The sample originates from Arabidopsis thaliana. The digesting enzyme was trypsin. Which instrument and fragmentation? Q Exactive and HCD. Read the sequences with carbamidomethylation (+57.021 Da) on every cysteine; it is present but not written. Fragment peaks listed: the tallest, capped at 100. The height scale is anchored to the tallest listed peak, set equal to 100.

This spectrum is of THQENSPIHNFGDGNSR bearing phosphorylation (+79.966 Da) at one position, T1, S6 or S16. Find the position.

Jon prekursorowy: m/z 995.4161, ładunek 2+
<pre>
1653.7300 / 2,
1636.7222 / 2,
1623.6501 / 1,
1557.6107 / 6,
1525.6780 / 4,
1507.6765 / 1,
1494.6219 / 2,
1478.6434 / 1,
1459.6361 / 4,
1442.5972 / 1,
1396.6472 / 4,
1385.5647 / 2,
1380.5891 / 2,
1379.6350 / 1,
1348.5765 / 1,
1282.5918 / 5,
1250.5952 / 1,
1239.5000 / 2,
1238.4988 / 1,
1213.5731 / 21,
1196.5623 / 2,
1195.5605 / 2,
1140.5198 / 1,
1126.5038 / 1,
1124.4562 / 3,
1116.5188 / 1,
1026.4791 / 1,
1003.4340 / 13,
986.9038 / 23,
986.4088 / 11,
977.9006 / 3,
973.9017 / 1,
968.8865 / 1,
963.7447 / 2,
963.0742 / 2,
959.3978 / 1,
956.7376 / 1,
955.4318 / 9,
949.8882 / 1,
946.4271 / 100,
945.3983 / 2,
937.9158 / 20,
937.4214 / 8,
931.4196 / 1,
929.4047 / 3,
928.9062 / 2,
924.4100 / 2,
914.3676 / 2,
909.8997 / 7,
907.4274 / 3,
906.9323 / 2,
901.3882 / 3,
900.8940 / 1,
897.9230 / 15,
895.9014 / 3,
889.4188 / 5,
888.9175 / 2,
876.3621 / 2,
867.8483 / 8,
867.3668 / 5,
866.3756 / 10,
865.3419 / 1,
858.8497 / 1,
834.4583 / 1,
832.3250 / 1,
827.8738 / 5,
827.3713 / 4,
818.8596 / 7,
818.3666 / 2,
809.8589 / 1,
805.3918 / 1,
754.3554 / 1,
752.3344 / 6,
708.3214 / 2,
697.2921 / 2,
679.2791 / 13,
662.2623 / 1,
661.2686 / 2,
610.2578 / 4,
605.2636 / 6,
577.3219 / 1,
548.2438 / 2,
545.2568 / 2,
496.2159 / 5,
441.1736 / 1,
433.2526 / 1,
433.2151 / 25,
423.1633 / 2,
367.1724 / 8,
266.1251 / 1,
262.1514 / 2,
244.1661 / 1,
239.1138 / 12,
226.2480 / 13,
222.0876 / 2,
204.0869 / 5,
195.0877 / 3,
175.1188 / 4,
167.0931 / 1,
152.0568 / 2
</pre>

The residue carrying it is S6: THQENS(+79.97)PIHNFGDGNSR. What is seen for b2 at 239.1138, b3 at 367.1724 and b4 at 496.2159 fits S6 and does not fit T1. When tested against y4 at 433.2151, y9 at 1003.4340 and y11 at 1213.5731, the placement at S6 holds and the placement at S16 does not.

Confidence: 0.99
Annotation: 946.4271 is parent-H3PO4²⁺; 433.2151 is y4; 986.9038 is parent-NH3²⁺; 1213.5731 is y11; 679.2791 is b6-H3PO4; 1003.4340 is y9; 239.1138 is b2; 986.4088 is parent-H2O²⁺; 866.3756 is y8; 867.8483 is y15-NH3²⁺; 367.1724 is b3; 605.2636 is y6; 1557.6107 is b13; 752.3344 is y7; 496.2159 is b4; 827.8738 is y15-H3PO4²⁺ isotope; 1282.5918 is y12-H3PO4; 889.4188 is b8-H3PO4; 827.3713 is y15-H3PO4²⁺; 610.2578 is b5; 175.1188 is y1; 1396.6472 is y13-H3PO4; 1525.6780 is y14-H3PO4; 1459.6361 is b13-H3PO4; 1124.4562 is b9; 895.9014 is y16-H3PO4²⁺; 876.3621 is y15²⁺; 1385.5647 is b11; 1196.5623 is y11-H2O isotope; 262.1514 is y2; 548.2438 is y5; 1653.7300 is y15-H3PO4; 1239.5000 is b10 isotope; 1195.5605 is y11-H2O; 1494.6219 is y13; 1623.6501 is y14; 1238.4988 is b10; 1140.5198 is b10-H3PO4; 266.1251 is int(HQ); 1026.4791 is b9-H3PO4; 1442.5972 is b12; 1116.5188 is y10